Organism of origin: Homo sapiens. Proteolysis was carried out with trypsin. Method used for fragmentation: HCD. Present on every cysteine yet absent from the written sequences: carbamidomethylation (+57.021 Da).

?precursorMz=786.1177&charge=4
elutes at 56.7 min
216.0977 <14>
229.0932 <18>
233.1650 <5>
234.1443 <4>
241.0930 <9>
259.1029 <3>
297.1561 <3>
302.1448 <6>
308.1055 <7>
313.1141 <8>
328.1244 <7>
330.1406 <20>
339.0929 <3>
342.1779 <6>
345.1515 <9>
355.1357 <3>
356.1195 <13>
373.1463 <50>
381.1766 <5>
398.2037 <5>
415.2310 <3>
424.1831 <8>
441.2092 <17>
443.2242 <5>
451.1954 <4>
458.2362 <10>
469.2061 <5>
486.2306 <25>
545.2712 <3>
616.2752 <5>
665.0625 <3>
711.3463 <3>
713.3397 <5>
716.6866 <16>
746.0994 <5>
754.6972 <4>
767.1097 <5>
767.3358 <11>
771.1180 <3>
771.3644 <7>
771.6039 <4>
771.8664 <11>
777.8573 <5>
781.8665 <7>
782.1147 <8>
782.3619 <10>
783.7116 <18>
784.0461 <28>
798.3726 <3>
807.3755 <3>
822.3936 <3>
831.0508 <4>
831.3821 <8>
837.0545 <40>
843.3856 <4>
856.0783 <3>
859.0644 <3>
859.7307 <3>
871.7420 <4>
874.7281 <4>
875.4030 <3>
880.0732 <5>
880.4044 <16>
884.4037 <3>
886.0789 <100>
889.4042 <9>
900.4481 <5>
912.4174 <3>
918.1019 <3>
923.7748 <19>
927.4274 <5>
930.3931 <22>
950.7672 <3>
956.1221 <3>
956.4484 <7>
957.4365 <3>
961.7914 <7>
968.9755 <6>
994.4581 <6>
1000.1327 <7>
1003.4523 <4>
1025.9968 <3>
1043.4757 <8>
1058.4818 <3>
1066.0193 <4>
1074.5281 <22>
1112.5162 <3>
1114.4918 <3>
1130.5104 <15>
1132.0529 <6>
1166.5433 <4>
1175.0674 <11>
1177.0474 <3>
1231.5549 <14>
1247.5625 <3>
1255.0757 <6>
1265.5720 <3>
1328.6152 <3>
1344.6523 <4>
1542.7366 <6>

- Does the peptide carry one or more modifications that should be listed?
  Yes, the peptide has carbamylation on the N-terminus.

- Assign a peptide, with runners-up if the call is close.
  1. (+43.01)-TNNIFCSNPNHRTPTLTSIYCRGCSK | 99%

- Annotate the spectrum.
  229.0932 -> NN internal, 234.1443 -> y2, 241.0930 -> b2-H2O, 259.1029 -> b2, 308.1055 -> FC internal, 342.1779 -> NNI internal, 345.1515 -> a3, 355.1357 -> b3-H2O, 356.1195 -> b3-NH3, 373.1463 -> b3, 451.1954 -> y4, 458.2362 -> a4, 469.2061 -> b4-NH3, 486.2306 -> b4, 616.2752 -> y10(2+), 716.6866 -> y18(3+), 754.6972 -> y19(3+), 767.3358 -> y6, 771.8664 -> y13(2+), 781.8665 -> precursor-NH3(4+), 782.1147 -> precursor-NH3(4+)+i, 782.3619 -> precursor-NH3(4+)+2i, 783.7116 -> y20(3+), 784.0461 -> y20(3+)+i, 822.3936 -> y14(2+), 837.0545 -> y21(3+), 886.0789 -> y22(3+), 900.4481 -> y15(2+), 923.7748 -> y23(3+), 930.3931 -> y7, 961.7914 -> y24(3+), 968.9755 -> y16(2+), 1025.9968 -> y17(2+), 1043.4757 -> y8, 1066.0193 -> y18-NH3(2+), 1074.5281 -> y18(2+), 1130.5104 -> y9, 1166.5433 -> y20-NH3(2+), 1175.0674 -> y20(2+), 1231.5549 -> y10, 1255.0757 -> y21(2+), 1328.6152 -> y22(2+), 1344.6523 -> y11, 1542.7366 -> y13